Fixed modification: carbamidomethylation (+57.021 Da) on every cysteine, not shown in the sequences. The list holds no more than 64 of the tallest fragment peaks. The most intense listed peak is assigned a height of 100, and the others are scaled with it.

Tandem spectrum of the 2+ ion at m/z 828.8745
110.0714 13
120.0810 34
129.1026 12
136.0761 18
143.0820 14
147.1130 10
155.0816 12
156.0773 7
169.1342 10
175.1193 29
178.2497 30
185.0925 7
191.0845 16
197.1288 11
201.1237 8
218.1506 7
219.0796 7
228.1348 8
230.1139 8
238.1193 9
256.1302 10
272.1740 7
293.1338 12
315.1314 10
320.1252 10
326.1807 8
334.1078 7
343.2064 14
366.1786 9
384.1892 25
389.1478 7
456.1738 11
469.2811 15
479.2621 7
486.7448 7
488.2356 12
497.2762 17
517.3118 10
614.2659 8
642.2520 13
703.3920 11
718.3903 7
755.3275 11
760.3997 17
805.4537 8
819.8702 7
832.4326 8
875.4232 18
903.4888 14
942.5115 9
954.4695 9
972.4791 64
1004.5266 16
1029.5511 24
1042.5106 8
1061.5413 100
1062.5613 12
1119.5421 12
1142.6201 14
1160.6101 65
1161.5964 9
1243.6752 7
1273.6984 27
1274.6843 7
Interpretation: SMDGFFPDNEWIAK [0.99]
Calculated monoisotopic mass: 1655.7290 Da; Intensity explained: 29%; Source protein: Copper amine oxidase-like protein (Moth_2343, Q2RG10); Protein positions: 597-610; Organism: Moorella thermoacetica; Termini: one end was not made by the enzyme; Stretches of unproven order: S1-M2, G4-F5, N9-E10, W11-I12
Identified fragments:
147.1130  y1
218.1506  y2
517.3118  y4
760.3997  y6
875.4232  y7
972.4791  y8
486.7448  y8²⁺
1119.5421  y9
219.0796  b2
334.1078  b3
129.1026  y1-H2O
201.1237  y2-NH3
954.4695  y8-H2O
191.0845  a2
819.8702  precursor-H2O²⁺
320.1252  DGF internal
456.1738  PDNE internal
642.2520  PDNEW internal
120.0810  F immonium

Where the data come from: Organism(s): Moorella thermoacetica ATCC 39073. Recorded for this sample: strain: ATCC 39073. The protease here was trypsin. Mass spectrometer Orbitrap Fusion Lumos, fragmentation HCD.